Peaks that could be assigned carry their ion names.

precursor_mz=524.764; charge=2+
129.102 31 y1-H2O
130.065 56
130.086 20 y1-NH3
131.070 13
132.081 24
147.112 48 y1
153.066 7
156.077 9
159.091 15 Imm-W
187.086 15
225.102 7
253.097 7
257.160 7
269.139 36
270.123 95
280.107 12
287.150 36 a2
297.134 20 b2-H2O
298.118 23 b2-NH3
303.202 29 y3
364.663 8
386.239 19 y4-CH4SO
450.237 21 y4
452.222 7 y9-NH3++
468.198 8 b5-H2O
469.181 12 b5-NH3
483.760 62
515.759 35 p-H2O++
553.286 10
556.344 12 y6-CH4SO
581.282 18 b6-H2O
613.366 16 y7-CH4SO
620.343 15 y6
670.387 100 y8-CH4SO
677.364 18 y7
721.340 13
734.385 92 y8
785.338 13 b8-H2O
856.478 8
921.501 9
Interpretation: QWGGGIM[+15.9949]GVK, 0.99
PTMs: oxidation on M7
Chemical formula: C46H73N13O13S
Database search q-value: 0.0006
Stretches of unproven order: Q1-W2, G5-I6, G8-V9

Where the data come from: The sample was obtained from Marchantia polymorpha. Digestion: trypsin. The spectra come from Orbitrap Exploris 480, and fragmentation was by HCD.